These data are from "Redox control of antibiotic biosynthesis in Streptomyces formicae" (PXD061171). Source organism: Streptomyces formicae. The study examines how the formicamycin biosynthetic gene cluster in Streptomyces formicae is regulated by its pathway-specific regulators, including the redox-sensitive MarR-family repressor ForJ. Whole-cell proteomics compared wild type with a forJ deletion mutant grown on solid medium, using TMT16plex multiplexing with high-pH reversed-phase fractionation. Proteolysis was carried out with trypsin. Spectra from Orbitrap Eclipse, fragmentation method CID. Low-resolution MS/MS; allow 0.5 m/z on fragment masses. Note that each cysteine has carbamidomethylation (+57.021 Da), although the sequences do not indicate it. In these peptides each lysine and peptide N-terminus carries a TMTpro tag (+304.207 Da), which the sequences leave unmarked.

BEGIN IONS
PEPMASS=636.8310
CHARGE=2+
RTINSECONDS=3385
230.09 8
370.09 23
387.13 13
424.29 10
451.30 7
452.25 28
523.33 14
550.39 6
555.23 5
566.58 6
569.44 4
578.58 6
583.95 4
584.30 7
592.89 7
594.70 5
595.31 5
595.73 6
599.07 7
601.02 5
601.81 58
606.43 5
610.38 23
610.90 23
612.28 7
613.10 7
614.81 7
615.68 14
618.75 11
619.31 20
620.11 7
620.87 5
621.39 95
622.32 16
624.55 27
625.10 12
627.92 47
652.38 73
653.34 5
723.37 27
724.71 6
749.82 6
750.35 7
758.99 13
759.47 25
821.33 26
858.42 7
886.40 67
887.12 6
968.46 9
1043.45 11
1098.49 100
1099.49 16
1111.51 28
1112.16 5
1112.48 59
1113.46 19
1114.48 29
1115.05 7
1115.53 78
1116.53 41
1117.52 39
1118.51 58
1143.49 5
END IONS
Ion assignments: 387.13 [y3]; 621.39 [y5]; 750.35 [y6]; 821.33 [y7]; 452.25 [b1]; 523.33 [b2]; 652.38 [b3]; 723.37 [b4]; 886.40 [b5]; 1098.49 [b7]; 370.09 [y3-NH3]; 424.29 [a1]; 858.42 [a5]; 627.92 [precursor-H2O^2]; 622.32 [y5 13C]; 653.34 [b3 13C]; 1099.49 [b7 13C]
Peptide call: FAEAYPDR
Certainty: 99%
Could also be: none close
Modified residues: only the fixed ones | Elemental formula: C52[13C]7H86N12[15N]2O17 | Calculated monoisotopic mass: 1271.6471 Da | Precursor mass error: +0.3 ppm | Intensity explained: 43% | Protein match: 1-deoxy-D-xylulose-5-phosphate synthase (dxs, A0A291QKB6) | Measured neutral mass: 1271.647 Da